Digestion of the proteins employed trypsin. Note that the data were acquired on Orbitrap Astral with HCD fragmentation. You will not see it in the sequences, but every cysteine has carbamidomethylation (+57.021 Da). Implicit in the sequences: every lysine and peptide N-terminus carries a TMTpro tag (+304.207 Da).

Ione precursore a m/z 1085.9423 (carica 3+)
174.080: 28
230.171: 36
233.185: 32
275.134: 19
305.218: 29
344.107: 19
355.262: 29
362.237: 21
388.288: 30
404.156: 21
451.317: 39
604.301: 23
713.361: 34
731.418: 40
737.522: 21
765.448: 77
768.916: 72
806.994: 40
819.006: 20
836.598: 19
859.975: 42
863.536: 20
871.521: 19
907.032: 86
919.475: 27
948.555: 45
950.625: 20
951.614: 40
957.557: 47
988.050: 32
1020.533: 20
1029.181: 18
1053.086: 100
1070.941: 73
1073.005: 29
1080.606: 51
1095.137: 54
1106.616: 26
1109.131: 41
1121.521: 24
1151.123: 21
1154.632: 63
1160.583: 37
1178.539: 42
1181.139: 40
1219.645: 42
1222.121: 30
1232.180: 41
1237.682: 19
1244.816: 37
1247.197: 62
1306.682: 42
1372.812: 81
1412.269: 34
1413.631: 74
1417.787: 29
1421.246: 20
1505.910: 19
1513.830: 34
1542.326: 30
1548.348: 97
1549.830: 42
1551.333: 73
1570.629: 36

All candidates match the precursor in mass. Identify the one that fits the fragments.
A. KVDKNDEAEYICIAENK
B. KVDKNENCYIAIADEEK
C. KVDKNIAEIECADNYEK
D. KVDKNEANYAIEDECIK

A - KVDKNDEAEYICIAENK.

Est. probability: 98%
Peak labels:
- intact tag, 305.218
- y1, 451.317
- y9-H2O^2+, 713.361
- b1, 737.522
- y4, 765.448
- b6^2+, 806.994
- b2, 836.598
- b7^2+, 871.521
- b8^2+, 907.032
- b3, 951.614
- y6-H2O, 1020.533
- b10^2+, 1053.086
- b12-NH3^2+, 1181.139
- b13-NH3^2+, 1237.682